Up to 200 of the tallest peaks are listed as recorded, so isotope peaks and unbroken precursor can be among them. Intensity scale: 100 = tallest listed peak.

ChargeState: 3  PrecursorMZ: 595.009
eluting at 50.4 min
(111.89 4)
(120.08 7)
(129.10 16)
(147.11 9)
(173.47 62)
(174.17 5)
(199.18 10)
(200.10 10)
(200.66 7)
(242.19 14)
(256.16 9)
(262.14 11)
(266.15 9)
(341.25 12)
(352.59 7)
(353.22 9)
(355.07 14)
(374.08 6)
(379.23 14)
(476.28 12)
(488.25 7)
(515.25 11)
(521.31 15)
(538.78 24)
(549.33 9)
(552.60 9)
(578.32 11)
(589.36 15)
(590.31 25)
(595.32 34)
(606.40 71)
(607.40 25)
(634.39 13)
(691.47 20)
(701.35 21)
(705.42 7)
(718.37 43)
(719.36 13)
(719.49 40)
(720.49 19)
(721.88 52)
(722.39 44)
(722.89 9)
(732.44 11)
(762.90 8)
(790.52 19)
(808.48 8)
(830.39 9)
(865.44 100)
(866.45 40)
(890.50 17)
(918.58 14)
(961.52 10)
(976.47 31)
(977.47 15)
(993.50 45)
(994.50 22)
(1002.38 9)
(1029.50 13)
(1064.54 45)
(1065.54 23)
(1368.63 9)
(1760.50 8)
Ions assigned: y1 at 147.11, y2 at 262.14, y4 at 476.28, y5 at 590.31, y6 at 718.37, y7 at 865.44, y8 at 993.50, y9 at 1064.54, y13++ at 721.88, b2 at 242.19, b3 at 341.25, b6 at 606.40, b7 at 719.49, b8 at 790.52, b9 at 918.58, y1-H2O at 129.10, y6-NH3 at 701.35, y8-NH3 at 976.47, y8-H2O++ at 488.25, y14-NH3++ at 762.90, b6-NH3 at 589.36, int(AQ) at 200.10, int(AIA) at 256.16, int(PPA) at 266.15, int(PAIA) at 353.22, int(PPAI) at 379.23, int(PPAIAQ) at 578.32, Imm-F at 120.08, b6 13C at 607.40, b7 13C at 720.49, y13++ 13C at 722.39, y13++ 13C2 at 722.89, y7 13C at 866.45, y8-NH3 13C at 977.47, y8 13C at 994.50, y9 13C at 1065.54
Interpretation: LKVPPAIAQFQNTLDK
Match probability: 0.99
Molecular formula: C82H135N21O23; Monoisotopic mass: 1782.0040 Da; Share of listed intensity explained: 71%; Bond coverage: 11 of 15; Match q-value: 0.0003; Source protein: 60S ribosomal protein L8 (rpl8, B6JVX1); Order not fixed by the main ion series: L1-K2, P4-A6, T13-L14

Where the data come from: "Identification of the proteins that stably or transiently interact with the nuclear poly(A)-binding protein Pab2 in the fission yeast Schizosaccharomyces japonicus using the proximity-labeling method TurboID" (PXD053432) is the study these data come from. Source organism: Schizosaccharomyces japonicus. Digestion was done with trypsin. Instrument = Orbitrap Fusion; fragmentation = HCD.